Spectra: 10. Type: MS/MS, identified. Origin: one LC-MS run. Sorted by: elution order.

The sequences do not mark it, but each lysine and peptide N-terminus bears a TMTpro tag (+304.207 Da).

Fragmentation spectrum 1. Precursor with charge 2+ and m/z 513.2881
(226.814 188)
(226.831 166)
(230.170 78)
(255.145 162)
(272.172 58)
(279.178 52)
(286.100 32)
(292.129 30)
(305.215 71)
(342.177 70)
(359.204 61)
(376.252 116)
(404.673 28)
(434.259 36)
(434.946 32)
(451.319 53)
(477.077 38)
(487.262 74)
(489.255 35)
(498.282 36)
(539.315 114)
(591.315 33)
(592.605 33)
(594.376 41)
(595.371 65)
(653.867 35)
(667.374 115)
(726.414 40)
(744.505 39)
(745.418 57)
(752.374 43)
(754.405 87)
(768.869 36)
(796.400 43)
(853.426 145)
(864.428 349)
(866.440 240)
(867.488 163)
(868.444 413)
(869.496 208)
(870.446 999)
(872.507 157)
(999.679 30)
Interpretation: SFGASPR
Conf.: 0.85
Other possibilities: none of these 0.15
PTMs: only the fixed ones; Chemical formula: C39[13C]7H73N11[15N]2O13; Calculated mass: 1024.5626 Da; Bond coverage: 3 of 6; Order not shown by the fragments: S1-F2, G3-A4, P6-R7
Matched peaks:
y2-NH3 255.15
b4 667.37
b2 539.32
b5 754.41
y5 487.26
whole tag 305.22
y3-NH3 342.18
y3 359.20
y2 272.17
a5 726.41

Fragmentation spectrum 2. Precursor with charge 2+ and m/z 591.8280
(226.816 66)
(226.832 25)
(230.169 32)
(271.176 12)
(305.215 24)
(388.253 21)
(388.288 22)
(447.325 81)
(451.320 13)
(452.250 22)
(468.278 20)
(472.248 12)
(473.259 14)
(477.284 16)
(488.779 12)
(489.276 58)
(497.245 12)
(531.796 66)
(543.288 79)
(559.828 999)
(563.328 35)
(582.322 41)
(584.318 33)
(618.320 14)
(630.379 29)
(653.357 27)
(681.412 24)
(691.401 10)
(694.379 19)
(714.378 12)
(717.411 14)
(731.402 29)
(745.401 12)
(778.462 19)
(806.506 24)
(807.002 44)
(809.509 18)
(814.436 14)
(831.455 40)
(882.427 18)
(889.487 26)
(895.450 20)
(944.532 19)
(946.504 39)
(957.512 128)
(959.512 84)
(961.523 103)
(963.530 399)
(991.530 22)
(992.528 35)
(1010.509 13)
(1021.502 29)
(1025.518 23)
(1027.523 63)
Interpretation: M[Oxidation]IESNLR
Conf.: 0.90
PTMs: oxidation on M1; Chemical formula: C43[13C]7H88N12[15N]2O16S; Calculated mass: 1181.6399 Da; Bond coverage: 4 of 6; Order not shown by the fragments: S4-N5, L6-R7
Matched peaks:
parent-CH4SO 2+ 559.83
y4 489.28
b5-CH4SO 831.46
y6 731.40
b3-CH4SO 630.38
whole tag 305.22
b1 452.25
b5 895.45
b3 694.38
b6-CH4SO 944.53
y5 618.32
b4-CH4SO 717.41
y2-NH3 271.18
y6-NH3 714.38
y4-NH3 472.25

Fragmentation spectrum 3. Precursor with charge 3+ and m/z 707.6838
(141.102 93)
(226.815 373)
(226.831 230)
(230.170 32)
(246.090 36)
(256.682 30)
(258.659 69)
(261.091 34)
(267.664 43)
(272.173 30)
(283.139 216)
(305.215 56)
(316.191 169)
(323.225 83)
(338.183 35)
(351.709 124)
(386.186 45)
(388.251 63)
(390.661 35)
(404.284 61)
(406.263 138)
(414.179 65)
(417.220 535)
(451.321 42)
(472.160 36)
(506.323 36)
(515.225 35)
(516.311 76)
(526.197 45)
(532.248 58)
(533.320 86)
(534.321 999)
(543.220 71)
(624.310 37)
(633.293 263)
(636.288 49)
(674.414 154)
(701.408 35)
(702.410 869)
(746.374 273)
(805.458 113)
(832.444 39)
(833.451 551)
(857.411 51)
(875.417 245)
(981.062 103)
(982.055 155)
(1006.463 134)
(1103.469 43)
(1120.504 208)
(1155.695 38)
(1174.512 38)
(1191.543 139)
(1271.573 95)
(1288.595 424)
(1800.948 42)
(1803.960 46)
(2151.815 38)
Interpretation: TQPAMPANMELTDGGQR
Conf.: 0.99
PTMs: only the fixed ones; Chemical formula: C81[13C]7H146N24[15N]2O30S2; Calculated mass: 2120.0315 Da; Bond coverage: 12 of 16; Order not shown by the fragments: P3-A4, G14-R17
Matched peaks:
b2 534.32
b4 702.41
b5 833.45
y4 417.22
y12 1288.60
y7 746.37
y6 633.29
y8 875.42
int(PAN) 283.14
y10 1120.50
a4 674.41
y11 1191.54
b1 406.26
y9 1006.46
a5 805.46
y12-NH3 1271.57
b2-H2O 516.31
int(PANME) 543.22
int(MPAN) 414.18
y5 532.25
whole tag 305.22
y8-H2O 857.41
y12-NH3 2+ 636.29
y10-NH3 1103.47
y11-NH3 1174.51
int(NM) 246.09
a2 506.32
y5-NH3 515.23
int(ME) 261.09

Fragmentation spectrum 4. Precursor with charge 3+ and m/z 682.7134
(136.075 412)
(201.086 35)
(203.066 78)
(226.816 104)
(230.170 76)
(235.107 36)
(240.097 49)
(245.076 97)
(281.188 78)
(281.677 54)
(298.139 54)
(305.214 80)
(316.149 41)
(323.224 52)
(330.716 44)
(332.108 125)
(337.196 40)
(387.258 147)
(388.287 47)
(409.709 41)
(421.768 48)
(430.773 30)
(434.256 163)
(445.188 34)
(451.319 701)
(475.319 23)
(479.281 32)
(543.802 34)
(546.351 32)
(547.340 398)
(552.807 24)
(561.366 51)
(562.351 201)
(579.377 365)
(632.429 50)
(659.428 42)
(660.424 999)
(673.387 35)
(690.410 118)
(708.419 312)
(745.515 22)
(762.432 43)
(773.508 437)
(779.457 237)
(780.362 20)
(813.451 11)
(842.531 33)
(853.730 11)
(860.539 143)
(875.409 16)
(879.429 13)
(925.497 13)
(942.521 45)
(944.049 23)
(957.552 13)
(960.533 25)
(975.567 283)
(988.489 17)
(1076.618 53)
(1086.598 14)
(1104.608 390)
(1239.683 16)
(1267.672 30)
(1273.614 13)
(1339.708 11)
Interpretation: ELLLSDEYAEQK
Conf.: 0.99
PTMs: only the fixed ones; Chemical formula: C79[13C]14H150N16[15N]4O30; Calculated mass: 2045.1178 Da; Bond coverage: 11 of 11; Order not shown by the fragments: none
Matched peaks:
b3 660.42
y1 451.32
b4 773.51
imm Y 136.08
b2 547.34
b7 1104.61
y2 579.38
y3 708.42
b6 975.57
y4 779.46
y2-NH3 562.35
b1 434.26
b5 860.54
int(SDE) 332.11
y3-H2O 690.41
int(DE) 245.08
whole tag 305.21
int(SD) 203.07
y2-NH3 2+ 281.68
int(LSD-H2O) 298.14
a7 1076.62
y2-H2O 561.37
a3 632.43
y5 942.52
y4-NH3 762.43
int(LSD) 316.15
int(YA) 235.11
int(AE) 201.09
b5-H2O 842.53
b8 1267.67
a4 745.52
a8 1239.68
b7-H2O 1086.60
b6-H2O 957.55
y5-NH3 925.50
y8 1273.61

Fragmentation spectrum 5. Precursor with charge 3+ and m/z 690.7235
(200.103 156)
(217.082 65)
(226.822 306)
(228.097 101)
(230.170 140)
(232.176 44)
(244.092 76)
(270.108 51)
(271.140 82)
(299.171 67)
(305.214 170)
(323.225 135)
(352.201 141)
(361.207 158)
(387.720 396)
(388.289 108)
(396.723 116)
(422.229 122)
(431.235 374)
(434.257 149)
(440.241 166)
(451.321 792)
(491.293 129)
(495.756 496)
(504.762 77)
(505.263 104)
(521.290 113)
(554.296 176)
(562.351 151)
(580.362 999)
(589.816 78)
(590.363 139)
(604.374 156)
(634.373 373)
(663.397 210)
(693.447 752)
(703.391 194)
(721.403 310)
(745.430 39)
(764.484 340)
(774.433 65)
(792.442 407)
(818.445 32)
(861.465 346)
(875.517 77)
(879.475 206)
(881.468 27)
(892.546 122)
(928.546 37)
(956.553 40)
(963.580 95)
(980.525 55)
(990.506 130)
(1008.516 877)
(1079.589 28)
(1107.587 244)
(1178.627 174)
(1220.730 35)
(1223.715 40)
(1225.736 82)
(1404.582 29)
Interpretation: ESLSASEVAQAIEK
Conf.: 0.99
PTMs: only the fixed ones; Chemical formula: C77[13C]14H154N18[15N]4O31; Calculated mass: 2069.1501 Da; Bond coverage: 13 of 13; Order not shown by the fragments: none
Matched peaks:
y2 580.36
b7 1008.52
y1 451.32
y3 693.45
b5 792.44
b3 634.37
b6-H2O 861.47
y4 764.48
b4 721.40
b8 1107.59
b6 879.48
b4-H2O 703.39
b9 1178.63
whole tag 305.21
int(AQ) 200.10
y2-H2O 562.35
b1 434.26
b7-H2O 990.51
y5 892.55
b2 521.29
y6 963.58
int(AQA) 271.14
y5-NH3 875.52
int(VAQ) 299.17
int(SE) 217.08
b5-H2O 774.43
a7 980.53
a8 1079.59

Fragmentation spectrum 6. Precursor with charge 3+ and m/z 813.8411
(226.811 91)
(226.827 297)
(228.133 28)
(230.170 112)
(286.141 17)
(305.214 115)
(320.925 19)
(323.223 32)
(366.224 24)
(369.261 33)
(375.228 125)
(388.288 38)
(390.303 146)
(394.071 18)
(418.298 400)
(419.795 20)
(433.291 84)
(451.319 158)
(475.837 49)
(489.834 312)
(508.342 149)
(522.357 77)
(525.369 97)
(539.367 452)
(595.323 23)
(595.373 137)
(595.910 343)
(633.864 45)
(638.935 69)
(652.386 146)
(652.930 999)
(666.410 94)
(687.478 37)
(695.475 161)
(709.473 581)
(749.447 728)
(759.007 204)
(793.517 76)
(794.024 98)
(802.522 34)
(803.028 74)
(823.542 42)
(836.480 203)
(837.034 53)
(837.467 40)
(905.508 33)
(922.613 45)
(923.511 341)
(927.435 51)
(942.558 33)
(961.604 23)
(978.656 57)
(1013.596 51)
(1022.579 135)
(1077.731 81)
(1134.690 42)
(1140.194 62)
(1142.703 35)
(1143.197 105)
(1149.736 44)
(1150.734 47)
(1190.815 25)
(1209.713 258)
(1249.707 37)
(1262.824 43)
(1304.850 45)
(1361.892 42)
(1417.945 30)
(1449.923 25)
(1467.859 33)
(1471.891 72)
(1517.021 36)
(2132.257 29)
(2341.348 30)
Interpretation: KQLVLNLVSSPGSGK
Conf.: 0.99
PTMs: only the fixed ones; Chemical formula: C91[13C]21H194N22[15N]6O30; Calculated mass: 2438.5042 Da; Bond coverage: 13 of 14; Order not shown by the fragments: P11-G12
Matched peaks:
b6 2+ 652.93
y5 749.45
b7 2+ 709.47
b4 2+ 539.37
b5 2+ 595.91
y7 923.51
b3 2+ 489.83
b8 2+ 759.01
y6 836.48
y1 451.32
y2 508.34
y3 595.37
y8 1022.58
y5 2+ 375.23
whole tag 305.21
b9-H2O 2+ 13C 794.02
b2 2+ 433.29
b4 1077.73
b9-H2O 2+ 793.52
b3 978.66
b10-H2O 2+ 837.03
b6 1304.85
y10 1249.71
b9 2+ 802.52
b1 2+ 369.26
y7-H2O 905.51
b7 1417.95
int(LN) 228.13
b5 1190.82
y5-H2O 2+ 366.22

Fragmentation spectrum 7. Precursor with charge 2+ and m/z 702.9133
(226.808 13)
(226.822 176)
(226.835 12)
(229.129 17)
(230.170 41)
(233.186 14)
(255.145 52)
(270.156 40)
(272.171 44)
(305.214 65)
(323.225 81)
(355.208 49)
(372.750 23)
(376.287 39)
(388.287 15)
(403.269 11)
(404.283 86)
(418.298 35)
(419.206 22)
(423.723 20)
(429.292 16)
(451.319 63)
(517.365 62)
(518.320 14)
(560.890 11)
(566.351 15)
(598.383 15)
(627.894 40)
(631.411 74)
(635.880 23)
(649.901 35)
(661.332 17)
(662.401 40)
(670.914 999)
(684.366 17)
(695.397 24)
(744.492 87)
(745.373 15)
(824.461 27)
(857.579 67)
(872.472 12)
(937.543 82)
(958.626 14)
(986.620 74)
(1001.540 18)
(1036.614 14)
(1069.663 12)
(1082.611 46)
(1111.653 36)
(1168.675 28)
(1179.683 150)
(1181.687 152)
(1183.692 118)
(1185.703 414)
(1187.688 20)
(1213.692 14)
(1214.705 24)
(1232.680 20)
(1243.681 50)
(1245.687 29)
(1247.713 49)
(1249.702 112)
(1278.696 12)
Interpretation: VLNLLEM[Oxidation]PR
Conf.: 0.99
PTMs: oxidation on M7; Chemical formula: C56[13C]7H110N14[15N]2O17S; Calculated mass: 1403.8131 Da; Bond coverage: 7 of 8; Order not shown by the fragments: P8-R9
Matched peaks:
parent-CH4SO 2+ 670.91
b4 744.49
b1 404.28
y8-CH4SO 937.54
b6 986.62
b3 631.41
b5 857.58
whole tag 305.21
b2 517.37
y2-NH3 255.15
y3-CH4SO 355.21
y2 272.17
a1 376.29
y7-CH4SO 824.46
y3 419.21
y8 1001.54
y5 661.33
a6 958.63
b8-NH3 1213.69

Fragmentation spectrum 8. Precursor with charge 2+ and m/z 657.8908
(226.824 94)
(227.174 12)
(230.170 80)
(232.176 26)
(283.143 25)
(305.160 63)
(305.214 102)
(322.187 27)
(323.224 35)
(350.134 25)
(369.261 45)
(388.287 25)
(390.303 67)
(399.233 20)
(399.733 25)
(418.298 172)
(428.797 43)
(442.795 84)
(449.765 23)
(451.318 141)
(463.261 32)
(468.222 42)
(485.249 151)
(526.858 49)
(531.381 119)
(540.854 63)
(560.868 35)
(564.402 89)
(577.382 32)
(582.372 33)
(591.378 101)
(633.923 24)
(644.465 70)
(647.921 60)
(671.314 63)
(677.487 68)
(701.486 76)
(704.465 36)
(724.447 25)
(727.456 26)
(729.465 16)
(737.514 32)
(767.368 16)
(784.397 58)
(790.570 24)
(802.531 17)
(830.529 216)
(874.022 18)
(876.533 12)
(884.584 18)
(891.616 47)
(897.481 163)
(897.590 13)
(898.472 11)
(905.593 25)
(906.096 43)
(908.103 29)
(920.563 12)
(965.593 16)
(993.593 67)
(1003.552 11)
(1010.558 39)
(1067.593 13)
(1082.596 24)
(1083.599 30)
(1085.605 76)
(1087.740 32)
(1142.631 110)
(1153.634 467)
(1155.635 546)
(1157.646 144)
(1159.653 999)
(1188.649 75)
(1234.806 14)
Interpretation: ILLGEYFR
Conf.: 0.99
PTMs: only the fixed ones; Chemical formula: C57[13C]7H100N12[15N]2O15; Calculated mass: 1313.7668 Da; Bond coverage: 6 of 7; Order not shown by the fragments: F7-R8
Matched peaks:
b5 830.53
b1 418.30
y7 897.48
y3 485.25
b2 531.38
whole tag 305.21
b4 701.49
b3 644.47
b6 993.59
a1 390.30
y5 671.31
y2-NH3 305.16
y6 784.40
y3-NH3 468.22
y2 322.19
int(GEY) 350.13
a5 802.53
a6 965.59
y6-NH3 767.37
Likely also present: KFPVTILLK (3+), giving y1 451.32, y2 564.40, y3 677.49, y4 790.57, b2 884.58, y5 891.62, y7 1087.74, y8 1234.81

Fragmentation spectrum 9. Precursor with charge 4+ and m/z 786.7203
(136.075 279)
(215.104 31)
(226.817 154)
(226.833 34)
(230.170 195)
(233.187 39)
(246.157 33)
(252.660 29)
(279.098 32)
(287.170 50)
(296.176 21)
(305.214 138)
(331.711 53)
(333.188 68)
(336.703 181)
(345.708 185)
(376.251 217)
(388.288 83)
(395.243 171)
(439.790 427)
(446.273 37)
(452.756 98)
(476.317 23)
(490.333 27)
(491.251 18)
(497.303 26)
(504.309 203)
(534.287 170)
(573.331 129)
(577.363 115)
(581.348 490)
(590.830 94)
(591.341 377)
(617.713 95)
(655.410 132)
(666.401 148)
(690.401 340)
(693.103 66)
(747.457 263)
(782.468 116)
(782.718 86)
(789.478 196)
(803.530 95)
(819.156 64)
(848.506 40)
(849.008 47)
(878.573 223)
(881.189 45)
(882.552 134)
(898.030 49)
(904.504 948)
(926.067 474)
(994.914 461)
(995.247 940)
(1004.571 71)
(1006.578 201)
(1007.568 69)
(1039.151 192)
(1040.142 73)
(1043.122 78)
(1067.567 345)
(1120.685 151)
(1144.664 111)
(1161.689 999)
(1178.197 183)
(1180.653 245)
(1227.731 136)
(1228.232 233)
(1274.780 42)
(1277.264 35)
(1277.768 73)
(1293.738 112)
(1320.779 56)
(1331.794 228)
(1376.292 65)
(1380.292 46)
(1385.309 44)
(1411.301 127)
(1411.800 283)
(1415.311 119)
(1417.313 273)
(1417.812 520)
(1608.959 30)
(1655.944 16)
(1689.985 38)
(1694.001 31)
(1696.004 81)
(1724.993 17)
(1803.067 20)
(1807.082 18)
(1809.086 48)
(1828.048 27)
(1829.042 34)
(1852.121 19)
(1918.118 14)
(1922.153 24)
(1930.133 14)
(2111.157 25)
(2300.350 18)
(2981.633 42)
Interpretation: AQSVVDYLISKGIPADKISAR
Conf.: 0.99
PTMs: only the fixed ones; Chemical formula: C123[13C]21H242N30[15N]6O40; Calculated mass: 3142.8536 Da; Bond coverage: 18 of 20; Order not shown by the fragments: P14-A15, A20-R21
Matched peaks:
y8 1161.69
b6 904.50
y8 2+ 581.35
y12 2+ 926.07
y5 2+ 439.79
b3 591.34
b7 1067.57
imm Y 136.08
y15 3+ 747.46
b8 1180.65
y17 2+ 13C 1228.23
y10 1331.79
y5 878.57
b1 376.25
b2 504.31
b5 789.48
y14 2+ 1039.15
y16 2+ 1178.20
y15 2+ 1120.69
y10 2+ 666.40
whole tag 305.21
y17 2+ 1227.73
y11 2+ 882.55
y13 3+ 655.41
b3-H2O 573.33
parent-NH3 4+ 782.47
int(SKG) 577.36
b9 1293.74
y8-NH3 1144.66
y12 3+ 617.71
parent-NH3 4+ 13C 782.72
y18 2+ 13C 1277.77
y3 333.19
y14 3+ 693.10
y20-NH3 2+ 1376.29
y19 2+ 1320.78
b11-H2O 2+ 898.03
y9 1274.78
y4 446.27
y18 2+ 1277.26
y2 246.16
int(DY) 279.10
int(VD) 215.10
int(KG) 490.33
y6 2+ 497.30
a2 476.32
int(VDYL) 491.25

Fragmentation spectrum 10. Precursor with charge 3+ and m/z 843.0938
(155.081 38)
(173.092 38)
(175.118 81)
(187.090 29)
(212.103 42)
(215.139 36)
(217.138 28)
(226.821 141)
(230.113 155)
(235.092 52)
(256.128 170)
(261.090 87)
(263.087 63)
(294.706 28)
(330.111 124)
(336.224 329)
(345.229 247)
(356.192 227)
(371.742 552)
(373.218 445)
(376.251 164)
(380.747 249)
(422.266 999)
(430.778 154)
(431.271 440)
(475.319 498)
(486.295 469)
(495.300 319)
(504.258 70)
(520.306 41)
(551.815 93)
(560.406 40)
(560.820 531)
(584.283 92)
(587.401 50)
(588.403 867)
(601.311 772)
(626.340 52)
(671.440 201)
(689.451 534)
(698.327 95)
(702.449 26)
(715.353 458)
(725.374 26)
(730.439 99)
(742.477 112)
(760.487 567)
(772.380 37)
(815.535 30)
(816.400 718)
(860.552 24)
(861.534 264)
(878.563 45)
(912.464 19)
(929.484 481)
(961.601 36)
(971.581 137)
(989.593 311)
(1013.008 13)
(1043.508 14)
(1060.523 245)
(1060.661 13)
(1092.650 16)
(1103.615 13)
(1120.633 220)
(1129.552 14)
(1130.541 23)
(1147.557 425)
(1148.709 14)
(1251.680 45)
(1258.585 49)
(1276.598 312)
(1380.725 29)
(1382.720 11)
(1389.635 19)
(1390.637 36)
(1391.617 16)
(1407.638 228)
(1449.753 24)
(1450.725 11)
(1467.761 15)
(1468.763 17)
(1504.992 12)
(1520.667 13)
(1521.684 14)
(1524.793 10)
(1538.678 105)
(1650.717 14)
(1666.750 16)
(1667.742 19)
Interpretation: AVITATQMMESMITNPMPTR
Conf.: 0.99
PTMs: only the fixed ones; Chemical formula: C100[13C]7H184N26[15N]2O33S4; Calculated mass: 2526.2639 Da; Bond coverage: 18 of 19; Order not shown by the fragments: P18-T19
Matched peaks:
b3 588.40
y5 601.31
y7 816.40
b5 760.49
b4 689.45
b2 475.32
y8 929.48
y6 715.35
y3 373.22
y10 1147.56
y11 1276.60
b7 989.59
b6 861.53
y9 1060.52
y12 1407.64
y3-NH3 356.19
b8 1120.63
b4-H2O 671.44
b1 376.25
int(TQ) 230.11
b7-H2O 971.58
b5-H2O 742.48
y13 1538.68
y6-NH3 698.33
y5-NH3 584.28
int(ME) 261.09
y1 175.12
y4 504.26
int(MM) 263.09
int(MM-CO) 235.09
y11-H2O 1258.59
b9 1251.68
int(NP) 212.10
a3 560.41
int(TA-H2O) 155.08
int(TA) 173.09
int(IT) 215.14
a7 961.60
b10 1380.73
y14 13C 1667.74
y8-NH3 912.46
y12-H2O 1389.64
y14 1666.75
y13-H2O 13C 1521.68
y10-H2O 1129.55
b8-NH3 1103.62
y13-H2O 1520.67
b11-NH3 1450.73

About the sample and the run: Proteins were digested with trypsin. Data acquired on Orbitrap Fusion Lumos.